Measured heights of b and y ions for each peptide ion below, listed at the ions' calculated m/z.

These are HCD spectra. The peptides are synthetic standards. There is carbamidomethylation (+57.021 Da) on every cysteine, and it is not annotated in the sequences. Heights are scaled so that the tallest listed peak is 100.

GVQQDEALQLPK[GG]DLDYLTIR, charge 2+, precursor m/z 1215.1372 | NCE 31
> 175.119 : 8 <y1>
> 285.156 : 6 <b3>
> 288.203 : 3 <y2>
> 389.251 : 11 <y3>
> 413.214 : 4 <b4>
> 502.335 : 3 <y4>
> 528.241 : 6 <b5>
> 657.284 : 4 <b6>
> 665.398 : 19 <y5>
> 674.367 : 5 <y10^2+>
> 728.321 : 16 <b7>
> 780.425 : 7 <y6>
> 841.405 : 17 <b8>
> 893.509 : 13 <y7>
> 969.464 : 10 <b9>
> 1008.536 : 9 <y8>
> 1073.063 : 3 <y17^2+>
> 1082.548 : 15 <b10>
> 1347.727 : 100 <y10>
> 1460.811 : 30 <y11>
> 1588.869 : 17 <y12>
> 1701.953 : 8 <y13>
> 1772.990 : 3 <y14>

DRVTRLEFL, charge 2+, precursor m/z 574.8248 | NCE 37
> 132.102 : 15 <y1>
> 272.135 : 10 <b2>
> 279.170 : 22 <y2>
> 314.680 : 17 <b5^2+>
> 371.204 : 4 <b3>
> 435.743 : 31 <b7^2+>
> 472.251 : 4 <b4>
> 509.277 : 12 <b8^2+>
> 517.311 : 100 <y8^2+>
> 628.353 : 2 <b5>
> 677.398 : 4 <y5>
> 778.446 : 20 <y6>
> 877.514 : 32 <y7>

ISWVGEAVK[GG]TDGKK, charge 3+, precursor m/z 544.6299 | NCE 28
> 147.113 : 10 <y1>
> 201.123 : 27 <b2>
> 275.208 : 2 <y2>
> 332.229 : 5 <y3>
> 387.203 : 4 <b3>
> 395.725 : 2 <y6^2+>
> 445.259 : 1 <y7^2+>
> 447.256 : 3 <y4>
> 480.777 : 5 <y8^2+>
> 486.271 : 1 <b4>
> 545.299 : 17 <y9^2+>
> 548.304 : 8 <y5>
> 573.809 : 62 <y10^2+>
> 623.344 : 58 <y11^2+>
> 679.341 : 2 <b12^2+>
> 716.383 : 75 <y12^2+>
> 743.372 : 2 <b7>
> 759.899 : 100 <y13^2+>
> 790.442 : 12 <y6>
> 889.510 : 6 <y7>
> 960.547 : 8 <y8>
> 1089.590 : 2 <y9>
> 1146.611 : 16 <y10>
> 1245.680 : 4 <y11>

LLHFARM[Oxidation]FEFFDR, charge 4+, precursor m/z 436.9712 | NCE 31
> 175.119 : 43 <y1>
> 219.111 : 7 <y3^2+>
> 227.175 : 5 <b2>
> 290.146 : 49 <y2>
> 292.645 : 2 <y4^2+>
> 295.830 : 3 <b7^3+>
> 364.234 : 17 <b3>
> 369.724 : 6 <b6^2+>
> 387.867 : 1 <b9^3+>
> 437.214 : 100 <y3>
> 443.242 : 21 <b7^2+>
> 485.913 : 4 <b11^3+>
> 506.903 : 5 <y11^3+>
> 511.303 : 1 <b4>
> 516.776 : 17 <b8^2+>
> 544.598 : 2 <y12^3+>
> 581.297 : 22 <b9^2+>
> 584.283 : 39 <y4>
> 654.832 : 2 <b10^2+>
> 691.322 : 7 <y10^2+>
> 713.325 : 1 <y5>
> 885.476 : 2 <b7>
> 1161.587 : 3 <b9>

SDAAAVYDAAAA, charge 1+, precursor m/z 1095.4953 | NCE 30
> 161.092 : 2 <y2>
> 274.103 : 24 <b3>
> 345.140 : 36 <b4>
> 416.178 : 100 <b5>
> 515.246 : 45 <b6>
> 678.309 : 7 <b7>
> 793.336 : 12 <b8>
> 864.373 : 14 <b9>
> 935.411 : 6 <b10>

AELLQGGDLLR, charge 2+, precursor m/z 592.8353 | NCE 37
> 175.119 : 22 <y1>
> 201.087 : 100 <b2>
> 288.203 : 6 <y2>
> 314.171 : 43 <b3>
> 401.287 : 31 <y3>
> 427.255 : 2 <b4>
> 516.314 : 2 <y4>
> 573.336 : 8 <y5>
> 630.357 : 66 <y6>
> 758.416 : 52 <y7>
> 871.500 : 30 <y8>
> 984.584 : 11 <y9>

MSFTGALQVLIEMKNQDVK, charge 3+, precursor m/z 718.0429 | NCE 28
> 147.113 : 7 <y1>
> 219.080 : 36 <b2>
> 246.181 : 25 <y2>
> 361.208 : 3 <y3>
> 366.148 : 8 <b3>
> 431.726 : 2 <y7^2+>
> 467.196 : 9 <b4>
> 489.267 : 2 <y4>
> 552.790 : 3 <y9^2+>
> 595.254 : 2 <b6>
> 603.310 : 9 <y5>
> 609.332 : 3 <y10^2+>
> 658.866 : 4 <y11^2+>
> 722.895 : 13 <y12^2+>
> 731.405 : 7 <y6>
> 779.437 : 24 <y13^2+>
> 814.956 : 14 <y14^2+>
> 843.466 : 100 <y15^2+>
> 862.445 : 10 <y7>
> 893.990 : 89 <y16^2+>
> 935.466 : 2 <b9>
> 967.524 : 62 <y17^2+>
> 991.488 : 16 <y8>
> 1003.508 : 2 <b18^2+>
> 1011.040 : 57 <y18^2+>
> 1104.572 : 14 <y9>
> 1217.656 : 16 <y10>
> 1316.724 : 6 <y11>
> 1444.783 : 3 <y12>

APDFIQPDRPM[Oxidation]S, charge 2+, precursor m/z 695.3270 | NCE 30
> 169.097 : 7 <b2>
> 284.124 : 28 <b3>
> 350.138 : 7 <y3>
> 431.193 : 35 <b4>
> 506.239 : 7 <y4>
> 544.277 : 19 <b5>
> 621.266 : 3 <y5>
> 642.806 : 1 <b11^2+>
> 659.808 : 13 <y11^2+>
> 672.335 : 16 <b6>
> 718.319 : 100 <y6>
> 846.377 : 52 <y7>
> 959.461 : 22 <y8>
> 1040.516 : 3 <b9>
> 1106.530 : 8 <y9>
> 1221.557 : 10 <y10>

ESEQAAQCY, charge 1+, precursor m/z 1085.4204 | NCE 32
> 182.081 : 20 <y1>
> 217.082 : 20 <b2>
> 342.112 : 100 <y2>
> 346.124 : 10 <b3>
> 470.170 : 23 <y3>
> 474.183 : 20 <b4>
> 541.208 : 6 <y4>
> 545.220 : 45 <b5>
> 612.245 : 3 <y5>
> 616.257 : 24 <b6>
> 740.303 : 2 <y6>
> 744.316 : 7 <b7>
> 904.346 : 2 <b8>